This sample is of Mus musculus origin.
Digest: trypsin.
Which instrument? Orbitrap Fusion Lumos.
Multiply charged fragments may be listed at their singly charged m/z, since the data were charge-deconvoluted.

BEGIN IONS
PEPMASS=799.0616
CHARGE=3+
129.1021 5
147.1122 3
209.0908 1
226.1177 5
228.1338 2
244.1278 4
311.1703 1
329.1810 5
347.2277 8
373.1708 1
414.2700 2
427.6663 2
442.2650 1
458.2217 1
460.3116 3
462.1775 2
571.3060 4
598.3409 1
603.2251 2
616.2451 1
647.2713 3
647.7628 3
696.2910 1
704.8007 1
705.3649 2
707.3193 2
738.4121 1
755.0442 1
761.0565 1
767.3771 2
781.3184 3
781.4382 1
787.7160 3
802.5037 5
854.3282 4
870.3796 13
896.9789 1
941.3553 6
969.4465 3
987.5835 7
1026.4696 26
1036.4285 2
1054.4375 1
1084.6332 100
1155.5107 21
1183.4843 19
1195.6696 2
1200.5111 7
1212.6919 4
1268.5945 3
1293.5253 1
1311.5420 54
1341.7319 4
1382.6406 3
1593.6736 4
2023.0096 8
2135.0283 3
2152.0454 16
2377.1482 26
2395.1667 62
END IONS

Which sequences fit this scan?
DKEDDGGHSLEQPGQQTLISLK (confidence 0.99)

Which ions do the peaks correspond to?
1084.6332 y10
2395.1667 prec
1311.5420 b12
1183.4843 b11
2152.0454 y20
2023.0096 y19
347.2277 y3
987.5835 y9
941.3553 b9
129.1021 y1-H2O
226.1177 b2-H2O
802.5037 y7
1593.6736 b15
854.3282 b8
1212.6919 y11
1341.7319 y12
244.1278 b2
647.7628 b12-NH3^2
147.1122 y1
647.2713 b12-H2O^2
460.3116 y4
2135.0283 y20-NH3
1036.4285 b10-H2O
603.2251 b5
462.1775 b9-H2O^2
1195.6696 y11-NH3
427.6663 b8^2
598.3409 y11-NH3^2
1293.5253 b12-H2O
704.8007 b13^2
896.9789 y17^2
696.2910 b13-NH3^2
1054.4375 b10
458.2217 int SLEQ
373.1708 b3

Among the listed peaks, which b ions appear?
b2, b3, b5, b8, b9, b10, b11, b12, b13 and b15.